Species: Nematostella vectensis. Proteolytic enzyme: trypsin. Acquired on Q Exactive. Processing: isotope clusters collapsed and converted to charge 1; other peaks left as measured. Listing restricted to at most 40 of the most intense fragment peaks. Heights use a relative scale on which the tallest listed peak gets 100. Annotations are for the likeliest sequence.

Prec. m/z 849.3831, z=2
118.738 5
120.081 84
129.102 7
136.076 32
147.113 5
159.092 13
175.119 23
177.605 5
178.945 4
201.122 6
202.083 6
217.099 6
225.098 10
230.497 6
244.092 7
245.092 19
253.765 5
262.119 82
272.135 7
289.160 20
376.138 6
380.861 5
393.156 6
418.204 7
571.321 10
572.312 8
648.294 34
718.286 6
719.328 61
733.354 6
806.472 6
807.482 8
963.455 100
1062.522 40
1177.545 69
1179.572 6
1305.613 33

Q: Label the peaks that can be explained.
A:
175.119 → y1
289.160 → y2
418.204 → y3
648.294 → y5
719.328 → y6
963.455 → y8
1062.522 → y9
1177.545 → y10
1305.613 → y11
262.119 → b2
393.156 → b3
272.135 → y2-NH3
245.092 → b2-NH3
376.138 → b3-NH3
718.286 → b6-NH3
244.092 → int(QD)
120.081 → imm(F)

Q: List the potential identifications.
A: {"FNMQDVLMATEENR": 0.99}

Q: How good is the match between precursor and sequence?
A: Compared with the calculated m/z (849.3847), the error amounts to -1.9 ppm.

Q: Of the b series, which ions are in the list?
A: b2 and b3.

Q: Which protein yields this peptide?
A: Branched-chain-amino-acid aminotransferase (v1g246094, A7SLW1), residues 329 to 342.